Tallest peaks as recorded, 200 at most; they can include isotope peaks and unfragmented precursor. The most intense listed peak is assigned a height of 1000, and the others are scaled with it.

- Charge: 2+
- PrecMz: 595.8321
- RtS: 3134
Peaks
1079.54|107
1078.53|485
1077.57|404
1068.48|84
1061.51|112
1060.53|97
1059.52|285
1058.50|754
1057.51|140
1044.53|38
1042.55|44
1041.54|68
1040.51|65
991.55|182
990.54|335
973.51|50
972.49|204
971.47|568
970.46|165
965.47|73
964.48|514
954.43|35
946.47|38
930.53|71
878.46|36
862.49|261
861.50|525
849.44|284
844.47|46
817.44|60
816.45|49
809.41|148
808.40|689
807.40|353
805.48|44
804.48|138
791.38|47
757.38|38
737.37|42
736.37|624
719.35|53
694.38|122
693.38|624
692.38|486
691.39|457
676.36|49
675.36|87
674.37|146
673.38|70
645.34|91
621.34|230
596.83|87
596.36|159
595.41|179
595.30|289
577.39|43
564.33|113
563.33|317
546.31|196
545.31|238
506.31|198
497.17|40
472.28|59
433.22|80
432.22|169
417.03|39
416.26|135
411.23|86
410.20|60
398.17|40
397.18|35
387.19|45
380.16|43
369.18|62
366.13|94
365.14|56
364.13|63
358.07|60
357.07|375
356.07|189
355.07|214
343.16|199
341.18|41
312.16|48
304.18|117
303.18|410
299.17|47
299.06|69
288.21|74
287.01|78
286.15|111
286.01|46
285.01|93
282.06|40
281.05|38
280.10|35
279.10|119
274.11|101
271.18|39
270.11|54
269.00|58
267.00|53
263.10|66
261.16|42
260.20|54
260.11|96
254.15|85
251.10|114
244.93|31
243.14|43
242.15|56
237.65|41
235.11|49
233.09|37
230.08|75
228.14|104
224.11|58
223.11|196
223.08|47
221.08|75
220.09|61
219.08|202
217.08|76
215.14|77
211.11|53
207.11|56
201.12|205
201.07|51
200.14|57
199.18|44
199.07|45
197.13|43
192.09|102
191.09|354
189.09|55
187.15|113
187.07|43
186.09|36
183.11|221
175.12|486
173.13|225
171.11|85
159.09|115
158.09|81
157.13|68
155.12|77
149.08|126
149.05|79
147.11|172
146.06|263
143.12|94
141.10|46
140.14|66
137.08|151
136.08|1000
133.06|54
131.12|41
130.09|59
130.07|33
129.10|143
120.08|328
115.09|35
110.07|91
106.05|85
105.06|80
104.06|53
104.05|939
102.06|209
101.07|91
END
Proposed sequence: LSEGLQFLQR
Confidence: firm
Alternative assignments: nothing close
Calculated mass: 1189.6455 Da
Matched intensity: 24%
Cleavages seen: 9 of 9
Protein match: Glutamate--tRNA ligase, mitochondrial (MSE1, P48525)
Observed mass: 1189.650 Da
Fragment assignments:
861.50 → y7+
175.12 → y1+
691.39 → y5+
303.18 → y2+
1077.57 → y9+
990.54 → y8+
120.08 → imm F
563.33 → y4+
862.49 → y7+ M+1
173.13 → a2+
183.11 → b2-H2O+
102.06 → imm E
201.12 → b2+
991.55 → y8+ M+1
674.37 → y5-NH3+
804.48 → y6+
416.26 → y3+
304.18 → y2+ M+1
564.33 → y4+ M+1
286.15 → y2-NH3+
274.11 → int(SEG)
101.07 → imm Q
158.09 → y1-NH3+
369.18 → b4-H2O+
312.16 → b3-H2O+
299.17 → int(GLQ)
844.47 → y7-NH3+
387.19 → b4+
805.48 → y6+ M+1
Looks chimeric with: INDIDDAFLR [z=2] - b2+ 228.14, y2+ 288.21, b3+ 343.16, y4+ 506.31, y5+ 621.34, y6+ 736.37, y7+ 849.44, y8+ 964.48

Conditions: This sample is of Saccharomyces cerevisiae origin. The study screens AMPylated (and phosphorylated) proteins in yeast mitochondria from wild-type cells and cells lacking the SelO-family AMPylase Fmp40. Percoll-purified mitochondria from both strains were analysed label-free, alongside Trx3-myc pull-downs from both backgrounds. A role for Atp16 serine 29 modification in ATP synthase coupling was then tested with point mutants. Recorded for this sample: material: mitochondria; genotype: wild type; method: Orbitrap Exploris 480, DDA positive mode. Digestion of the proteins employed trypsin. Note that fragmentation was by HCD.